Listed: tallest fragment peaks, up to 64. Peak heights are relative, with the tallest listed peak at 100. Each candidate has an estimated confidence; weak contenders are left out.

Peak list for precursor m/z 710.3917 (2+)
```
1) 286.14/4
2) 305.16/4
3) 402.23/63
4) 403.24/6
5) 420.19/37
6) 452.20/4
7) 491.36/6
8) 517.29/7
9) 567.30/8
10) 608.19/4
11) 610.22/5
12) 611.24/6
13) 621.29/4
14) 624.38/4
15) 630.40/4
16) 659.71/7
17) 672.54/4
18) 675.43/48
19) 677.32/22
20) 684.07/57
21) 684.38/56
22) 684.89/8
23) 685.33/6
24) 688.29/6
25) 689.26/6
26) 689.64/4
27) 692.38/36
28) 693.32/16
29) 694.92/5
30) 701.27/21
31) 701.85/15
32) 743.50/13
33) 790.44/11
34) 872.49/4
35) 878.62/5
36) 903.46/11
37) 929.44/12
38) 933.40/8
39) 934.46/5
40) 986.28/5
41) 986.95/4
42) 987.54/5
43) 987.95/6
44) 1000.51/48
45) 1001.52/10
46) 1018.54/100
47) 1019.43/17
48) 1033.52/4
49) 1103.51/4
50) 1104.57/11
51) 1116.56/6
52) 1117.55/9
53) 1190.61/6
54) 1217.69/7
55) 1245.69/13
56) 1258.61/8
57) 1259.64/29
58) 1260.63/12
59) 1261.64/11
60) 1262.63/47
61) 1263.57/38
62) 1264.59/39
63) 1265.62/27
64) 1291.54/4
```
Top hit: [+304.2071]-DAGELLDVQR
Estimated probability: 0.99
Modifications: a TMTpro tag on the N-terminus
Formula: C54[13C]7H103N15[15N]2O21
Calculated mass: 1418.7690 Da
Precursor error: -0.1 ppm
Explained intensity: 41%
Cleavages seen: 9 of 9
Protein: Transcriptional regulator, PadR family (KY5_5162c, A0A291QEF5)
Residues: 110-119
Species: Streptomyces formicae
Neutral mass: 1418.769 Da
Peak annotations: 402.23 y3 | 517.29 y4 | 630.40 y5 | 743.50 y6 | 872.49 y7 | 929.44 y8 | 1000.51 y9 | 420.19 b1 | 491.36 b2 | 677.32 b4 | 790.44 b5 | 903.46 b6 | 1018.54 b7 | 1117.55 b8 | 1245.69 b9 | 286.14 y2-NH3 | 1217.69 a9 | 701.27 p-H2O(2+) | 403.24 y3 13C | 1001.52 y9 13C | 1019.43 b7 13C

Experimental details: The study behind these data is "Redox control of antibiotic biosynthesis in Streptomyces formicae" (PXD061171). This sample is of Streptomyces formicae origin. Experimental condition: material: whole-cell biomass; medium: SFM agar; time: 5 days growth. Digestion of the proteins employed trypsin. Peptides were fragmented with CID and the spectra were recorded on Orbitrap Eclipse. Fragment m/z values are accurate only to about 0.5.